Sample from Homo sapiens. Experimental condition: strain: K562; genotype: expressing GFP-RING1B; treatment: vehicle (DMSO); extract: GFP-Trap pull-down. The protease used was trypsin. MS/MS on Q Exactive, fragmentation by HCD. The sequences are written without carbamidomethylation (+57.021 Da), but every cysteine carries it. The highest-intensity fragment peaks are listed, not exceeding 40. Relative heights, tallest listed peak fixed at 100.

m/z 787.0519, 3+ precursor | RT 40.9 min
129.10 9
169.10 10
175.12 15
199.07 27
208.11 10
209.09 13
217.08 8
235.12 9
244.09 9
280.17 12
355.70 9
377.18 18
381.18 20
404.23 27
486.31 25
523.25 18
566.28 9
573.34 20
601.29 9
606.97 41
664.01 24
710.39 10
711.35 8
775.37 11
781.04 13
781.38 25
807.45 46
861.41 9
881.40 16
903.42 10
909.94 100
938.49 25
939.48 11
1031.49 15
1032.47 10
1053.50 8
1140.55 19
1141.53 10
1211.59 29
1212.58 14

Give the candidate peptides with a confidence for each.
  QPVSEPPADQVASDMPHSPTLR 0.99

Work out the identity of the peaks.
169.10 int(PA), 175.12 y(1), 199.07 int(SE-H2O), 208.11 b(2)-H2O, 209.09 b(2)-NH3, 217.08 int(SE), 235.12 int(PH), 244.09 int(DQ), 355.70 y(6)^2, 381.18 int(PPAD), 404.23 y(7)^2, 486.31 y(4), 523.25 b(5)-H2O, 573.34 y(5), 710.39 y(6), 711.35 y(13)-NH3^2, 781.04 prec-H2O^3, 781.38 prec-NH3^3, 807.45 y(7), 861.41 y(16)^2, 903.42 b(9)-H2O, 909.94 y(17)^2, 938.49 y(8), 1031.49 b(10)-H2O, 1032.47 b(10)-NH3, 1053.50 y(9), 1140.55 y(10), 1211.59 y(11)

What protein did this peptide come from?
BCL-6 corepressor (BCOR, Q6W2J9), residues 1110 to 1131.

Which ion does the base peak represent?
m/z 909.94 = y(17)^2; the last 17 residues (PPADQVASDMPHSPTLR), charge 2+.

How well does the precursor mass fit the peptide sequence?
Theory gives m/z 787.0497; the error is then +2.7 ppm.

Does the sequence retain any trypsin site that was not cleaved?
No.